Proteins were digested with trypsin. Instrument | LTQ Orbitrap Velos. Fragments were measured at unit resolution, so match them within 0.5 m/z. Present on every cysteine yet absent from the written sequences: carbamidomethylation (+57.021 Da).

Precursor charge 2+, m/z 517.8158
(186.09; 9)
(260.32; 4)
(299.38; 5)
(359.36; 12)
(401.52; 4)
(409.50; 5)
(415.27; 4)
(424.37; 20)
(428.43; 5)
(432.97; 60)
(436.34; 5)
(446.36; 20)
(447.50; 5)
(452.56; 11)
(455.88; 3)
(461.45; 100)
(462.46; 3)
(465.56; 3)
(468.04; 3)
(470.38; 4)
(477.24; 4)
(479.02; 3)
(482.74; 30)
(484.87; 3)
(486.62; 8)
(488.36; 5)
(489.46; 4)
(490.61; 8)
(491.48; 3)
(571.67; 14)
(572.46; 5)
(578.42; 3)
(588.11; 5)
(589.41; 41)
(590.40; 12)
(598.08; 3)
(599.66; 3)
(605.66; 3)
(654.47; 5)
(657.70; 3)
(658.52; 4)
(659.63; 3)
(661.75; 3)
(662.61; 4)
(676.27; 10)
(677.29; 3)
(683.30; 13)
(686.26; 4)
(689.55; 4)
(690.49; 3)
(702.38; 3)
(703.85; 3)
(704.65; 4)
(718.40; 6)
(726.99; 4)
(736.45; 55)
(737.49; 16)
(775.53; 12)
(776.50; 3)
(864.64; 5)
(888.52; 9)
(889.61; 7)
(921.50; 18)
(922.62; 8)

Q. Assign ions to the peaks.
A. 260.32 is y2 +LK, 359.36 is y3 +V, 488.36 is y4 +E, 589.41 is y5 +T, 736.45 is y6 +F, 864.64 is y7 +K, 432.97 is y7²⁺, 921.50 is y8 +G, 461.45 is y8²⁺, 299.38 is b3 +IGK, 446.36 is b4 +F, 676.27 is b6 +TE, 775.53 is b7 +V, 888.52 is b8 +L, 470.38 is y4-H2O, 718.40 is y6-H2O, 452.56 is y8-H2O²⁺, 447.50 is b4 iso1, 590.40 is y5 iso1, 677.29 is b6 iso1, 737.49 is y6 iso1, 776.50 is b7 iso1, 922.62 is y8 iso1

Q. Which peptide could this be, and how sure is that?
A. IGKFTEVLK (almost certain)

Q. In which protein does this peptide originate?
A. Large ribosomal subunit protein uL13 (RPL13A, Q3SZ90), residues 189 to 197.

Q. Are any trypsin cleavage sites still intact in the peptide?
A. The chain stayed uncut after K3, which makes 1.

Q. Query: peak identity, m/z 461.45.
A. m/z 461.45 = y8²⁺; the last 8 residues (GKFTEVLK), charge 2+.